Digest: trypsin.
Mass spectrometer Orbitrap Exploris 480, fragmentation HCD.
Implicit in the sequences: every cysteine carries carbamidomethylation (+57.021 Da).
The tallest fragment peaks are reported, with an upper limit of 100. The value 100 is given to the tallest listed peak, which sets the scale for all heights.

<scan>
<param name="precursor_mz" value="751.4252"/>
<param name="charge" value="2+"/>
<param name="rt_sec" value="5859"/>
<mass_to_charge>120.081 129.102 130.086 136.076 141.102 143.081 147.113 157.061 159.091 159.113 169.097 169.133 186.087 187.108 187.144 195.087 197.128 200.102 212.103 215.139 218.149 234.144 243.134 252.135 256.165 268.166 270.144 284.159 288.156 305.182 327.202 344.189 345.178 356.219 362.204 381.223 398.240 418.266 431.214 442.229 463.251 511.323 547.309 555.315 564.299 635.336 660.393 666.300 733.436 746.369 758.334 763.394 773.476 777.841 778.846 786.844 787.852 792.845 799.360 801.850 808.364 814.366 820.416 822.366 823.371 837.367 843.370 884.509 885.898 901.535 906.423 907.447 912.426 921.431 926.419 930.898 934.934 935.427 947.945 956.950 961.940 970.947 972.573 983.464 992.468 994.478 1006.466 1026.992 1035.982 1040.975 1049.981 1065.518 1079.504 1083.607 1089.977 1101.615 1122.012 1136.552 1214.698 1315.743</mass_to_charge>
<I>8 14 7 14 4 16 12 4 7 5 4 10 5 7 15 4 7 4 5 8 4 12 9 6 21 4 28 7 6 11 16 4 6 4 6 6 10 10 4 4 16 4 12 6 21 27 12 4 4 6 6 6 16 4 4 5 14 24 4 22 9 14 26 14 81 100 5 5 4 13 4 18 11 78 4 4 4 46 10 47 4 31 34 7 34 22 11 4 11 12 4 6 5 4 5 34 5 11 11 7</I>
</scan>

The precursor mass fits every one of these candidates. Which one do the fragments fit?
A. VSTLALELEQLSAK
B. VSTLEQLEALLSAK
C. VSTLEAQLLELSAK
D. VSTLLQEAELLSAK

The answer is VSTLEAQLLELSAK, option C. Tally of matched b and y ions: 9 for A, 10 for B, 14 for C and 10 for D.

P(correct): 99%
Peaks accounted for:
147.113 y(1)+
218.149 y(2)+
305.182 y(3)+
418.266 y(4)+
547.309 y(5)+
660.393 y(6)+
773.476 y(7)+
901.535 y(8)+
972.573 y(9)+
1101.615 y(10)+
1214.698 y(11)+
1315.743 y(12)+
187.108 b(2)+
288.156 b(3)+
129.102 y(1)-H2O+
130.086 y(1)-NH3+
884.509 y(8)-NH3+
1083.607 y(10)-H2O+
169.097 b(2)-H2O+
270.144 b(3)-H2O+
159.113 a(2)+